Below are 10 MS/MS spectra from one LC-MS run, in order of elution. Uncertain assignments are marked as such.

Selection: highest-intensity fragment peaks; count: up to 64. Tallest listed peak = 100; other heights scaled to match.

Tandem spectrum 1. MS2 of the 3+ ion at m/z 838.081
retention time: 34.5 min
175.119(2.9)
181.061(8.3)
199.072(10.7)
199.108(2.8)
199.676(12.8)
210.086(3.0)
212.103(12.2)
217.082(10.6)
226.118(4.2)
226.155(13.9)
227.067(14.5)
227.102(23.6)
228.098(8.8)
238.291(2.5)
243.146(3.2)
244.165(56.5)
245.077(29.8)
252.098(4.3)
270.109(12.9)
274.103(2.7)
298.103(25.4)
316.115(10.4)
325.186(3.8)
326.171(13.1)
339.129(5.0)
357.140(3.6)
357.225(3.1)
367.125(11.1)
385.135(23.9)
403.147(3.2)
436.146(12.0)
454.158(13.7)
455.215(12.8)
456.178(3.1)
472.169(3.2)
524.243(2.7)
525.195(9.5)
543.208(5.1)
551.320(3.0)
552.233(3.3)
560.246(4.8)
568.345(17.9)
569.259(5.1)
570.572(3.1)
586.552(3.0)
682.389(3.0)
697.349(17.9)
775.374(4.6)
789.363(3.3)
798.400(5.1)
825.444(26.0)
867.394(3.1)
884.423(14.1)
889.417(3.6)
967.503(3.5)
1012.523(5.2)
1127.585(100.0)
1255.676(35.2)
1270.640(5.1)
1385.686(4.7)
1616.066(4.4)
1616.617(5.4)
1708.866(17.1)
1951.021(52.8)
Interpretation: EDASSAPEVENKKPSFNNPNIPK
Confidence: 90%
Could also be: none in contention
Intensity explained: 61%
Organism: Schistosoma mansoni
Termini: one end was not made by the enzyme
Fragment ions: 244.165 y2 +PK; 568.345 y5 +PNI; 682.389 y6 +N; 1127.585 y10; 1255.676 y11 +K; 245.077 b2 +ED; 316.115 b3 +A; 403.147 b4 +S; 226.155 y2-18; 551.320 y5-17; 1012.523 y9-18; 967.503 y17-18(2+); 227.067 b2-18; 298.103 b3-18; 385.135 b4-18; 472.169 b5-18; 543.208 b6-18; 217.082 a2; 199.108 int. PE-28; 212.103 int. NP; 227.102 int. PE; 243.146 int. NK; 274.103 int. DAS; 325.186 int. PNI; 326.171 int. PEV; 455.215 int. PEVE; 560.246 int. PSFNN; 569.259 int. PEVEN; 697.349 int. PEVENK

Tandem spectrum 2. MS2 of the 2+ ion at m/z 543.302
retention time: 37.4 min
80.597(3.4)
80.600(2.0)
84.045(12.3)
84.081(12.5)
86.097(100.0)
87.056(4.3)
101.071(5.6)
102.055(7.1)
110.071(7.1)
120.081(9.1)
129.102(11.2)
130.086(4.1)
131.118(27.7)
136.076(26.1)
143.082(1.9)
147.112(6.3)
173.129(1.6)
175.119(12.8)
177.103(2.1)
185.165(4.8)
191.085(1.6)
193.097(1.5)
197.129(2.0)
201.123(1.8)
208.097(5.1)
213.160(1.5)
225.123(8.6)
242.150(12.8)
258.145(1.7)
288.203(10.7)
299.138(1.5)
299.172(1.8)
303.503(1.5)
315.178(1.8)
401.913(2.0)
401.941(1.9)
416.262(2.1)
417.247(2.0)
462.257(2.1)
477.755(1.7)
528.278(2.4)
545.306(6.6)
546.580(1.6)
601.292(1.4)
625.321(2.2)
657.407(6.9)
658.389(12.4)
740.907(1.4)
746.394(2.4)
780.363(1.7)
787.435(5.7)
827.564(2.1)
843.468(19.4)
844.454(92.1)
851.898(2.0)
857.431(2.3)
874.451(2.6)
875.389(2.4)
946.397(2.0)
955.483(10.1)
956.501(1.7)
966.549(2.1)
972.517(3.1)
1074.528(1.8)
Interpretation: LQGELQQ[Deamidated]LR
Confidence: 65%
Could also be: LQGELQ[Deamidated]QLR (30%)
These differ only in where the modification sits.
Fragment ions (best match): 175.119 y1 +R; 288.203 y2 +L; 417.247 y3 +Q[Deamidated]; 545.306 y4 +Q; 658.389 y5 +L; 787.435 y6 +E; 844.454 y7 +G; 972.517 y8 +Q; 242.150 b2 +LQ; 299.172 b3 +G; 528.278 y4-17; 955.483 y8-17; 477.755 y8-18(2+); 225.123 b2-17; 84.045 Imm-E-18; 86.097 Imm-L/I; 101.071 Imm-Q; 102.055 Imm-E

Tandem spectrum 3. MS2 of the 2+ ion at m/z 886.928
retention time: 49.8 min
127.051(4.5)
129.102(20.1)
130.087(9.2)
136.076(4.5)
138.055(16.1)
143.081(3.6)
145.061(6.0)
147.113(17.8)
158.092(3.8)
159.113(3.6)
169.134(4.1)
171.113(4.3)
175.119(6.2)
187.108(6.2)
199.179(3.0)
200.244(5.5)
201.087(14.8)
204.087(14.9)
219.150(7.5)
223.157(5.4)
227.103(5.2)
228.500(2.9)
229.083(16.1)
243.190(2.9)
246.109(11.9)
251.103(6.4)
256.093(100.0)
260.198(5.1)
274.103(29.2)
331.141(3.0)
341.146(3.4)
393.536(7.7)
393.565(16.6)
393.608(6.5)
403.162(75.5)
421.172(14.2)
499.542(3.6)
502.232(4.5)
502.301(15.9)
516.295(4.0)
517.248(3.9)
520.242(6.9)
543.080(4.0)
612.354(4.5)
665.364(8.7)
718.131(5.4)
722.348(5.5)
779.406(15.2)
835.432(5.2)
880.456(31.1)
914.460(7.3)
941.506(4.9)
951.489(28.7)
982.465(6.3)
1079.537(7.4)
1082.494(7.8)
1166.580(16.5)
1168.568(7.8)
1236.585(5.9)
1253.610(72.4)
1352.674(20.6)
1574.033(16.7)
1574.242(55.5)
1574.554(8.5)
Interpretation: [Carbamidomethyl]-DTFVSSQATNYGNALK
Confidence: 65%
Could also be: none in contention
Fragment ions: 147.113 y1 +K; 260.198 y2 +L; 502.301 y5 +GNA; 665.364 y6 +Y; 779.406 y7 +N; 880.456 y8 +T; 951.489 y9 +A; 1079.537 y10 +Q; 1166.580 y11 +S; 1253.610 y12 +S; 1352.674 y13 +V; 274.103 b2 +[Carbamidomethyl]-DT; 421.172 b3 +F; 520.242 b4 +V; 129.102 y1-18; 130.087 y1-17; 1236.585 y12-17; 256.093 b2-18; 403.162 b3-18; 502.232 b4-18; 145.061 a1; 246.109 a2; 159.113 int. VS-28; 187.108 int. VS; 136.076 Imm-Y

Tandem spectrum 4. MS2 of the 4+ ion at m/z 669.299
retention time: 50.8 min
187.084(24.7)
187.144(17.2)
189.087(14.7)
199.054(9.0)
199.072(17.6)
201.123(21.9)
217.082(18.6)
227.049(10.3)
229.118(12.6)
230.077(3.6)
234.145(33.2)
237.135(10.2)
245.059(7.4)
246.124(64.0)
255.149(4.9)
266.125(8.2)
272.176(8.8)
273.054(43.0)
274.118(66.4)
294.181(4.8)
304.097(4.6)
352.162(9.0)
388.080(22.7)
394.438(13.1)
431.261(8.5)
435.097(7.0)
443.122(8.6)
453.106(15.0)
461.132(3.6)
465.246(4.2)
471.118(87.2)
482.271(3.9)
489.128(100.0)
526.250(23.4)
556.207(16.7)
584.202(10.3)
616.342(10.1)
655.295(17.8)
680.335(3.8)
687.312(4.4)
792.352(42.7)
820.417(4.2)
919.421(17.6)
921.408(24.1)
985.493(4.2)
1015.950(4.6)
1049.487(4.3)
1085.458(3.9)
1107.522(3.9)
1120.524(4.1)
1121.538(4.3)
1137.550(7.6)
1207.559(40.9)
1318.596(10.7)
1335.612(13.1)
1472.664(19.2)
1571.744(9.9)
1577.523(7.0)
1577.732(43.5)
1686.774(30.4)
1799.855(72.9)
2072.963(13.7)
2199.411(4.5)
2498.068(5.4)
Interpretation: C[Pyro-carbamidomethyl]EDTISWLDVHQSAEKHEYESK
Confidence: 75%
Could also be: none in contention
Fragment ions: 234.145 y2 +SK; 526.250 y4 +YE; 655.295 y5 +E; 792.352 y6 +H; 1049.487 y8 +EK; 1120.524 y9 +A; 1207.559 y10 +S; 1335.612 y11 +Q; 1472.664 y12 +H; 1571.744 y13 +V; 1686.774 y14 +D; 1799.855 y15 +L; 2072.963 y17 +SW; 273.054 b2 +C[Pyro-carbamidomethyl]E; 388.080 b3 +D; 489.128 b4 +T; 1318.596 y11-17; 471.118 b4-18; 584.202 b5-18; 245.059 a2; 461.132 a4; 189.087 int. DT-28; 199.072 int. DT-18; 201.123 int. IS; 217.082 int. DT; 229.118 int. LD; 237.135 int. VH; 246.124 int. SW-28; 266.125 int. HQ; 274.118 int. SW; 352.162 int. DVH; 465.246 int. LDVH

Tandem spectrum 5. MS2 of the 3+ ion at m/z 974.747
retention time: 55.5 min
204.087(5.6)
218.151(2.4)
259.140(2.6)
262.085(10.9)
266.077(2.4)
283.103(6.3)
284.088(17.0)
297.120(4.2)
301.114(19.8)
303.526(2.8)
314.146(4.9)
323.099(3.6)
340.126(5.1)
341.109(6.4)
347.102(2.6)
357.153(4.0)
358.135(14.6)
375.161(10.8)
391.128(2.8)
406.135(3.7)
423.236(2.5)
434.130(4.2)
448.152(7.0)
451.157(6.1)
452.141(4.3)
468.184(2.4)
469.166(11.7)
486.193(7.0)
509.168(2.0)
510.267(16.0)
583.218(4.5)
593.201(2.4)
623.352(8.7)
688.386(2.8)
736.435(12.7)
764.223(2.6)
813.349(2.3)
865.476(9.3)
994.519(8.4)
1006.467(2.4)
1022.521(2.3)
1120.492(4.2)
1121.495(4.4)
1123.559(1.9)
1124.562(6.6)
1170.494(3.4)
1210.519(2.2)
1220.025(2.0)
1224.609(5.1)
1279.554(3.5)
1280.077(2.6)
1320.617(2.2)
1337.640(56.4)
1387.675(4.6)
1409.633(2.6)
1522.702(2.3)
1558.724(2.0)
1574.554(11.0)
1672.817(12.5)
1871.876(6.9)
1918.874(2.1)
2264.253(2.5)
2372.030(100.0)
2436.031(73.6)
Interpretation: GQDGQPC[Carbamidomethyl]EDM[Oxidation]DREYTEEELISFTR via the M+1 peak
Confidence: 55%
Could also be: GQDGQP[Oxidation]C[Carbamidomethyl]EDMDREYTEEELISFTR via the M+1 peak (40%)
These differ only in where the modification sits.
Organism: Schistosoma mansoni
Fragment ions (best match): 423.236 y3 +FTR; 510.267 y4 +S; 623.352 y5 +I; 736.435 y6 +L; 865.476 y7 +E; 994.519 y8 +E; 1123.559 y9 +E; 1224.609 y10 +T; 1387.675 y11 +Y; 1672.817 y13 +RE; 2436.031 y19; 301.114 b3 +GQD; 358.135 b4 +G; 486.193 b5 +Q; 259.140 y2-17; 2372.030 y19-64; 283.103 b3-18; 284.088 b3-17; 340.126 b4-18; 341.109 b4-17; 468.184 b5-18; 469.166 b5-17; 764.223 int. PC[Carbamidomethyl]EDM[Oxidation]D; 1124.562 y9 M+1

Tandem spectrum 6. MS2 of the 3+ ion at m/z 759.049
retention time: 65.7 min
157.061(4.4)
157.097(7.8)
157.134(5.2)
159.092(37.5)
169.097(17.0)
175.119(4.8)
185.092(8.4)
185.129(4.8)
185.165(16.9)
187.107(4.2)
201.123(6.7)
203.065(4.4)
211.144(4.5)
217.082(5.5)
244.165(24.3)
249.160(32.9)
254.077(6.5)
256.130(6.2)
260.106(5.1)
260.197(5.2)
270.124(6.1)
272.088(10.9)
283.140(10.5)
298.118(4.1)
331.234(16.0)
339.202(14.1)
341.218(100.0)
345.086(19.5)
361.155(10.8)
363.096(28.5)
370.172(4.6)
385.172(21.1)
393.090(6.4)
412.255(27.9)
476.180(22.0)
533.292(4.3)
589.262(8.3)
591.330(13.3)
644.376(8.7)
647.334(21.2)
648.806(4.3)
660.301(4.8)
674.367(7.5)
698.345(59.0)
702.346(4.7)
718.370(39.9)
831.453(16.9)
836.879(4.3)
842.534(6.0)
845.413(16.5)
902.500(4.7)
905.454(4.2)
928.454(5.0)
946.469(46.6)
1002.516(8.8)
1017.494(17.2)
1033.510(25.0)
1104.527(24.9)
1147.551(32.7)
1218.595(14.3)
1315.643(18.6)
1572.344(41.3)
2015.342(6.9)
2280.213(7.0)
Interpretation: DSC[Carbamidomethyl]LILAVSPANSDLANSDALK via the M+1 peak
Confidence: 99%
Could also be: none in contention
Intensity explained: 32%
Fragment ions: 260.197 y2 +LK; 331.234 y3 +A; 533.292 y5 +SD; 647.334 y6 +N; 718.370 y7 +A; 831.453 y8 +L; 1033.510 y10 +SD; 1147.551 y11 +N; 1218.595 y12 +A; 1315.643 y13 +P; 203.065 b2 +DS; 363.096 b3 +C[Carbamidomethyl]; 476.180 b4 +L; 589.262 b5 +I; 702.346 b6 +L; 345.086 b3-18; 256.130 int. SPA; 283.140 int. PAN; 361.155 int. SC[Carbamidomethyl]L; 370.172 int. SPAN

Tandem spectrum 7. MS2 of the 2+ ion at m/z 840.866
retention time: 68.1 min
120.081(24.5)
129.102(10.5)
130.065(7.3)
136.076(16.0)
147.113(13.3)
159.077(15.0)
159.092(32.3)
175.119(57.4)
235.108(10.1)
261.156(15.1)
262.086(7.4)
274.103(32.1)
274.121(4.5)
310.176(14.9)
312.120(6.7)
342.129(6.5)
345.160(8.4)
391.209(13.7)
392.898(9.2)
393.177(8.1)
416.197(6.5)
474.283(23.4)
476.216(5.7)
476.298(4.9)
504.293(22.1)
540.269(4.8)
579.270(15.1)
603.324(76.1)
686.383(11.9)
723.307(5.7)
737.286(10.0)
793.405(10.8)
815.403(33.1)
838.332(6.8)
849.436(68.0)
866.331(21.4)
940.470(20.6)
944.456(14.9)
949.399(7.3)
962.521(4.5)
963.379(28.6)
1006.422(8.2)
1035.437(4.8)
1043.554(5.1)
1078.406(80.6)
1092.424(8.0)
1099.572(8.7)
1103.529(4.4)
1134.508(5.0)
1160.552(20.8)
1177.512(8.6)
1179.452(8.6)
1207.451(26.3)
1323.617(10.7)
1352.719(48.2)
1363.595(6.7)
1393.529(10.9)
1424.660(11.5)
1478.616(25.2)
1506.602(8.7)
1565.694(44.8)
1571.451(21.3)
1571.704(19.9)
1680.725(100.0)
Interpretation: DGWQVEEPDEWLR and a sodium ion in place of a proton (+21.982 Da), position not fixed by the fragments
Confidence: 90%
Could also be: none in contention
Organism: Schistosoma mansoni
Fragment ions: 175.119 y1 +R; 474.283 y3 +WL; 603.324 y4 +E; 815.403 y6 +PD; 1565.694 y12; 737.286 b6; 866.331 b7 +E; 963.379 b8 +P; 1078.406 b9 +D; 1207.451 b10 +E; 1393.529 b11 +W; 1506.602 b12 +L; 1177.512 y9-17; 838.332 a7; 1179.452 a10; 1478.616 a12; 1680.725 precursor; 342.129 int. EPD; 159.092 Imm-W

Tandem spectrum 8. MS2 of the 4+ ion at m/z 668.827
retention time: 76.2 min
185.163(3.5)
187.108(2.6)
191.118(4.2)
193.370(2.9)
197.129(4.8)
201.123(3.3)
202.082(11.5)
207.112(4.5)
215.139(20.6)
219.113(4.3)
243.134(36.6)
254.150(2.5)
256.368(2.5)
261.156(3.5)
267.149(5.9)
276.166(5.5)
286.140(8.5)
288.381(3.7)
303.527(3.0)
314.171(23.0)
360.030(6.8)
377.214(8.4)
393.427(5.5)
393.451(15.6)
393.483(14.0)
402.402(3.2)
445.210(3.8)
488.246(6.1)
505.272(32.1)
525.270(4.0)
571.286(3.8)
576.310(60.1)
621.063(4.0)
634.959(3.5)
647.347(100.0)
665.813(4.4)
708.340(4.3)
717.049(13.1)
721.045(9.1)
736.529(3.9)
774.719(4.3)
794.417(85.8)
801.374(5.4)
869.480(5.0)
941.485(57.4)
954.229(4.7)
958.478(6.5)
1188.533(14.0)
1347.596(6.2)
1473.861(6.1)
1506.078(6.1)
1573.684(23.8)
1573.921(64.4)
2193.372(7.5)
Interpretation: LEAMDN[Deamidated]GKTVESALGDVFFAAQTTR
Confidence: 90%
Could also be: none in contention
Intensity explained: 61%
Fragment ions: 276.166 y2 +TR; 377.214 y3 +T; 505.272 y4 +Q; 576.310 y5 +A; 647.347 y6 +A; 794.417 y7 +F; 941.485 y8 +F; 243.134 b2 +LE; 314.171 b3 +A; 445.210 b4 +M; 1347.596 b13; 488.246 y4-17; 215.139 a2; 191.118 int. FA-28; 201.123 int. TV; 219.113 int. FA; 286.140 int. LGD

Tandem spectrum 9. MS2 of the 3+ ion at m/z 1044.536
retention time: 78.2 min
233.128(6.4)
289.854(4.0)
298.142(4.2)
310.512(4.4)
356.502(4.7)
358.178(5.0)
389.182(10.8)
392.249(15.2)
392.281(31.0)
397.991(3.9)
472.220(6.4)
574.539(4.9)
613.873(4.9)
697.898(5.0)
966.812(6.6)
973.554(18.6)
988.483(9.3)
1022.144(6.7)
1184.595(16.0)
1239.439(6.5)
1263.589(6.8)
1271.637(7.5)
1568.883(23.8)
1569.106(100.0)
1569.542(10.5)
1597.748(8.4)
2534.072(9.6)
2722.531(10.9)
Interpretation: M[Oxidation]PLKINFLPYQTAYYSPVFMTTDFVK via the M+1 peak
Confidence: 45%
Could also be: MP[Oxidation]LKINFLPYQTAYYSPVFMTTDFVK via the M+1 peak (10%)
These differ only in where the modification sits.
Fragment ions (best match): 988.483 y8; 1184.595 y10 +PV; 1271.637 y11 +S; 1597.748 y13 +YY; 358.178 b3 +M[Oxidation]PL; 973.554 b8

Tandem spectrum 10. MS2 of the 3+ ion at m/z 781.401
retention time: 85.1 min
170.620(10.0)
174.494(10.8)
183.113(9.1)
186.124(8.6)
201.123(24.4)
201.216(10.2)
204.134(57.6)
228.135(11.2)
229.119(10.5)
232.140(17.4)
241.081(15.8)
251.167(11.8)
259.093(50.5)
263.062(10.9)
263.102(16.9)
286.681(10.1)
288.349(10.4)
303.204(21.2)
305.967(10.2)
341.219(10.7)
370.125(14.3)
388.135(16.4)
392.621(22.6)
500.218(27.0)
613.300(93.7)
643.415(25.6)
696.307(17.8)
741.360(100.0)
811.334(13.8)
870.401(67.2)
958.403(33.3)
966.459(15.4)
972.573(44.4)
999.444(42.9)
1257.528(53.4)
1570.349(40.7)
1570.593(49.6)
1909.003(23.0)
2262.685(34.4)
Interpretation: M[Oxidation]QE[Dehydrated]ILQEEEELSEIVQLVGK
Confidence: 85%
Could also be: none in contention
Intensity explained: 65%
Organism: Schistosoma mansoni
Fragment ions: 204.134 y2 +GK; 303.204 y3 +V; 643.415 y6 +VQL; 972.573 y9 +SEI; 500.218 b4; 613.300 b5 +L; 741.360 b6 +Q; 870.401 b7 +E; 999.444 b8 +E; 1257.528 b10 +EE; 186.124 y2-18; 183.113 int. LS-18; 201.123 int. LS; 228.135 int. VQ; 241.081 int. EE-18; 259.093 int. EE; 341.219 int. IVQ; 370.125 int. EEE-18; 388.135 int. EEE

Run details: The sample is from Schistosoma mansoni. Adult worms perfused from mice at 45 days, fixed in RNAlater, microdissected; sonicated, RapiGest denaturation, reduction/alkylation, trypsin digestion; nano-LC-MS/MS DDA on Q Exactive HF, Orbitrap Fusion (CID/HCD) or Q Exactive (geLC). Recorded for this sample: material: esophageal fragment; time: adult, 45 days after mouse infection. Proteolysis: trypsin.